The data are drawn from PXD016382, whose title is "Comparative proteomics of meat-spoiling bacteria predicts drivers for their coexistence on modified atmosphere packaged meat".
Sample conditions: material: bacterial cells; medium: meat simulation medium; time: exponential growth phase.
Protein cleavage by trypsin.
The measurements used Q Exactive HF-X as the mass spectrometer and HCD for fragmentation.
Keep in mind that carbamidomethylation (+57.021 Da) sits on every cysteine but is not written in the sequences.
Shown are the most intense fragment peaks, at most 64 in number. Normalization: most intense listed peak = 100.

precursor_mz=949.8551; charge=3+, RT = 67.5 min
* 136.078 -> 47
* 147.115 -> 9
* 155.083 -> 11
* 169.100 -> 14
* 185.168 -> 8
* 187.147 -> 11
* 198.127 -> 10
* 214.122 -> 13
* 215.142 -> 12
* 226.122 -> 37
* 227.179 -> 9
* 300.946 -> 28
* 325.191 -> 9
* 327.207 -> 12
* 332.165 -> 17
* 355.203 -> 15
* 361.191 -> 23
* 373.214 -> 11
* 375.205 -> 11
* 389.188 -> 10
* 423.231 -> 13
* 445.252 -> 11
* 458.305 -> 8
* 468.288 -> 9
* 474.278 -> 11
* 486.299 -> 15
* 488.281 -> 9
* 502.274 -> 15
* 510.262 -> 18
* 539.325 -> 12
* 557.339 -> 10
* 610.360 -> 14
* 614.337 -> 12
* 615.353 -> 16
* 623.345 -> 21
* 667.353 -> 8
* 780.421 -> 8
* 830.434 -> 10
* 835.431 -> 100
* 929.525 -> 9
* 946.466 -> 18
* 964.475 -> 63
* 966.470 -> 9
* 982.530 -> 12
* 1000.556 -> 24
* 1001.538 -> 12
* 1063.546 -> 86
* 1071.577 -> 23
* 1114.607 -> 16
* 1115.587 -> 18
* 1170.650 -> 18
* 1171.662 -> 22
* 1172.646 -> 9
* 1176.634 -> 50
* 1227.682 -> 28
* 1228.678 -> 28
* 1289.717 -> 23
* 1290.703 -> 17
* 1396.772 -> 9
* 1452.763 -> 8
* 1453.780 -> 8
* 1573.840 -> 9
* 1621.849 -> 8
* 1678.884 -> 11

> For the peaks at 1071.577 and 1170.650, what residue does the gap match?
The gap is 99.073, which matches valine (V), residue mass 99.068.

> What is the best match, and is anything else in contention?
* TLTGIAASDGIAVGPAYLLVEPDLSFEK (very high)

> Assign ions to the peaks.
147.115 -> y1 | 423.231 -> y3 | 510.262 -> y4 | 623.345 -> y5 | 835.431 -> y7 | 964.475 -> y8 | 1063.546 -> y9 | 1176.634 -> y10 | 1289.717 -> y11 | 215.142 -> b2 | 373.214 -> b4 | 486.299 -> b5 | 557.339 -> b6 | 830.434 -> b9 | 1071.577 -> b12 | 1170.650 -> b13 | 1227.682 -> b14 | 946.466 -> y8-H2O | 1000.556 -> y19-H2O++ | 355.203 -> b4-H2O | 468.288 -> b5-H2O | 539.325 -> b6-H2O | 610.360 -> b7-H2O | 982.530 -> b11-H2O | 187.147 -> a2 | 458.305 -> a5 | 155.083 -> int(GP) | 169.100 -> int(PA) | 226.122 -> int(GPA) | 227.179 -> int(LL) | 325.191 -> int(AVGP) | 332.165 -> int(PAY) | 389.188 -> int(GPAY) | 445.252 -> int(PAYL) | 136.078 -> Y immonium | 1171.662 -> b13 13C | 1228.678 -> b14 13C

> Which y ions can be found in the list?
y1, y3, y4, y5, y7, y8, y9, y10 and y11.

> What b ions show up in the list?
b2, b4, b5, b6, b9, b12, b13 and b14.

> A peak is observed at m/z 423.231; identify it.
m/z 423.231 is y3: the last 3 residues (FEK), charge 1+.